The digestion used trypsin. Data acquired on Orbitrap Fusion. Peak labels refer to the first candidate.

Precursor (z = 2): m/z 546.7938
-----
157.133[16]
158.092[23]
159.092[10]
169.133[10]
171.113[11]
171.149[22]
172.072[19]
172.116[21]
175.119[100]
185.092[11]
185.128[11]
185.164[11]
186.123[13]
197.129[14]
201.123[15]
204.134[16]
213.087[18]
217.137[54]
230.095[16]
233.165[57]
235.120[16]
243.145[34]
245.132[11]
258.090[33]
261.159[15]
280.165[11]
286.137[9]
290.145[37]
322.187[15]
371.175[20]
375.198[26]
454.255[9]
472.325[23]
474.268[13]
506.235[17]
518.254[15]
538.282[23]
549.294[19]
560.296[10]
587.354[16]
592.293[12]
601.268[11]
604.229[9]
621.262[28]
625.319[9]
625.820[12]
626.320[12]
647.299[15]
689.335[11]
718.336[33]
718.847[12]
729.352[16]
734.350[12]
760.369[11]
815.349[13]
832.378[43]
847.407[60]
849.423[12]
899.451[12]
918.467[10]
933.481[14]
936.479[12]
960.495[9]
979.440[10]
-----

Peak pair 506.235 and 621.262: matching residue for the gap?
Difference 115.027, in line with aspartate (D) (residue mass 115.027).

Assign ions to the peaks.
- 175.12: y1 +R
- 472.33: y4 +LIA
- 587.35: y5 +D
- 936.48: y8 +SFD
- 506.24: b4
- 621.26: b5 +D
- 734.35: b6 +L
- 918.47: b8 +IA
- 158.09: y1-NH3
- 538.28: parent-NH3²⁺

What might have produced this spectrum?
1. RSFDDLIAR, 0.99
Probably mixed in: MLSAEQAWR/2 at m/z 546.27, with b2 245.13, y4 560.30, y5 689.34, y6 760.37, y7 847.41, y8 960.50